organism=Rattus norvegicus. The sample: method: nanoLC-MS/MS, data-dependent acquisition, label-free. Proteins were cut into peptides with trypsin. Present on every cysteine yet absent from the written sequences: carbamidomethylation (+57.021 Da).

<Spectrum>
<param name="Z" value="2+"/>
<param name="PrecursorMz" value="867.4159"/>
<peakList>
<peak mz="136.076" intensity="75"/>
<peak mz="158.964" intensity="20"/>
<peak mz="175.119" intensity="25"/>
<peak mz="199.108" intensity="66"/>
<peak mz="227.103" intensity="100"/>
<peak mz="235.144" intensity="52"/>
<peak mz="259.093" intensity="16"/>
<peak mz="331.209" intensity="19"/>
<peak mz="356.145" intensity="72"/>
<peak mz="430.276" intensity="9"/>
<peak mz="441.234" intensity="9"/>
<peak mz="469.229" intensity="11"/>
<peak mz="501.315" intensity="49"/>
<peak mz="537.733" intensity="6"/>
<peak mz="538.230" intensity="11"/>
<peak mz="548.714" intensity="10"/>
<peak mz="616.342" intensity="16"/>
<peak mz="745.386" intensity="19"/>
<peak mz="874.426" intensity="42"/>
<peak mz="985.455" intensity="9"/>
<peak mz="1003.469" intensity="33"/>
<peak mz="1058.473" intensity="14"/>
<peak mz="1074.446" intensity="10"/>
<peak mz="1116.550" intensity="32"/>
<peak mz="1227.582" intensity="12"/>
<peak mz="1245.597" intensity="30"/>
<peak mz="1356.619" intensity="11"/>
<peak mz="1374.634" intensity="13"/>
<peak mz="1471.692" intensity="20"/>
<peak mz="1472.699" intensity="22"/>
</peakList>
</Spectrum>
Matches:
* YVPEELEEEDAVGVR (almost certain, 99%)
Modified residues: none
Theoretical neutral mass: 1732.8156 Da
Error: +1.0 ppm
Intensity explained: 90%
Cleavages seen: 12 of 14
Observed mass: 1732.817 Da
Residues whose order the peaks leave open: Y1-V2, G13-V14
Peaks accounted for: 136.08 imm Y, 175.12 y1, 199.11 int(PE-CO), 227.10 int(PE), 235.14 a2, 259.09 int(EE), 331.21 y3, 356.15 int(PEE), 430.28 y4, 469.23 int(PEEL), 501.32 y5, 616.34 y6, 745.39 y7, 874.43 y8, 985.46 y9-H2O, 1003.47 y9, 1116.55 y10, 1227.58 y11-H2O, 1245.60 y11, 1356.62 y12-H2O, 1374.63 y12, 1471.69 y13, 1472.70 y13+i